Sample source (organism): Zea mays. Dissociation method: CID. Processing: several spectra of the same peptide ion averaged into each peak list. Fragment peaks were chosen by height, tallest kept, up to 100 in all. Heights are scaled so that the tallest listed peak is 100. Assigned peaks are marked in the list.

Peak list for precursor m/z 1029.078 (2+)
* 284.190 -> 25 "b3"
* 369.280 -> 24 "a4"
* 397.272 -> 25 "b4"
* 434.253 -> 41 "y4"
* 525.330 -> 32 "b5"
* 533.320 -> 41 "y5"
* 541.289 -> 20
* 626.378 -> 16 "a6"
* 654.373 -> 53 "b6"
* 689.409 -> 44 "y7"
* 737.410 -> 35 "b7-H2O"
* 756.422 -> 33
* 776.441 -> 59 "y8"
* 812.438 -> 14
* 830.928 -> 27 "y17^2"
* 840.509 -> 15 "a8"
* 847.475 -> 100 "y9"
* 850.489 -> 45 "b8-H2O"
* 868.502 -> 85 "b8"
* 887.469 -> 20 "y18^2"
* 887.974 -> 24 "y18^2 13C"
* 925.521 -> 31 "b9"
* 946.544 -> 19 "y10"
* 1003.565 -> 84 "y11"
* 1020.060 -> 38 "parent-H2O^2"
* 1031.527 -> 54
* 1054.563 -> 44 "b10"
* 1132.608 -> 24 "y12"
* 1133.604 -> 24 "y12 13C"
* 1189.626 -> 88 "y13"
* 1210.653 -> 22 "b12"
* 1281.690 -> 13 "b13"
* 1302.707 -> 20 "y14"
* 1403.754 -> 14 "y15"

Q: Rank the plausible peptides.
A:
#1 IGIIQETLGEGVASGVVSSIK (firm)

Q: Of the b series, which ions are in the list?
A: b3, b4, b5, b6, b8, b9, b10, b12 and b13.

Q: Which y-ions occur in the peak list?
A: y4, y5, y7, y8, y9, y10, y11, y12, y13, y14, y15, y17 and y18.

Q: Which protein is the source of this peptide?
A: Glutamyl-tRNA(Gln) amidotransferase subunit A, chloroplastic/mitochondrial (GATA, B6U151), residues 310 to 330.

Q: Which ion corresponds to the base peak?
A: m/z: 847.475 | Ion: y9 | Description: the last 9 residues (ASGVVSSIK), charge 1+